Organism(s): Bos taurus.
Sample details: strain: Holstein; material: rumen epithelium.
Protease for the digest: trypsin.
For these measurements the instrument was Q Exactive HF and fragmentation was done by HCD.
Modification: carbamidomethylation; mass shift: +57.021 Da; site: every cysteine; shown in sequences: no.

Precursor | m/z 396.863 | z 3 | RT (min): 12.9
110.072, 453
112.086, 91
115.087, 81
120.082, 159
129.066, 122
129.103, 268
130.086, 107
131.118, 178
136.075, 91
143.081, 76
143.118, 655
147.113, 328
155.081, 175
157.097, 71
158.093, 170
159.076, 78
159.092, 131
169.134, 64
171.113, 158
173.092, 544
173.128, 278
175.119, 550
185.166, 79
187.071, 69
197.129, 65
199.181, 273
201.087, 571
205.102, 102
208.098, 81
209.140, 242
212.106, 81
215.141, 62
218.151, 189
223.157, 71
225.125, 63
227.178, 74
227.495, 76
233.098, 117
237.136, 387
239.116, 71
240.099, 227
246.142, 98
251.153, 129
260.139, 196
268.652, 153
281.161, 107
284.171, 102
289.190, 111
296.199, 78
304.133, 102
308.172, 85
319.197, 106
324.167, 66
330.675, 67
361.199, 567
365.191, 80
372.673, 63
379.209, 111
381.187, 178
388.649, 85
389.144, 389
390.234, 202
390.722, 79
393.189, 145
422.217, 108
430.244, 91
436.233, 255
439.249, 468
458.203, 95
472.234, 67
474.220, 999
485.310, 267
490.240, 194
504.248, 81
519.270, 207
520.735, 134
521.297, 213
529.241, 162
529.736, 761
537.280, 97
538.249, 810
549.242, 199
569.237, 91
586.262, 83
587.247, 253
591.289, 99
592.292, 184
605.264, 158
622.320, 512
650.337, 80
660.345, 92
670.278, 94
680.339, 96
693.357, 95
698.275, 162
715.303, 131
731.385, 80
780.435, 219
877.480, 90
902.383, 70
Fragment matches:
175.119	y1 +R
361.199	y2 +W
490.240	y3 +E
605.264	y4 +D
381.187	y5²⁺ +R
474.220	y7²⁺ +GE
538.249	y8²⁺ +Q
158.093	y1-NH3
472.234	y3-H2O
372.673	y5-NH3²⁺
529.241	y8-H2O²⁺
529.736	y8-NH3²⁺
225.125	b2-NH3
281.161	b3-H2O
112.086	immonium R-NH3
159.092	immonium W
Possible sequences: {"LQGERDEWR": 0.99}
Modified residues: none
Backbone bonds with an ion: 7 of 8
Observed mass: 1187.567 Da
Residues the ladder does not order: G3-E4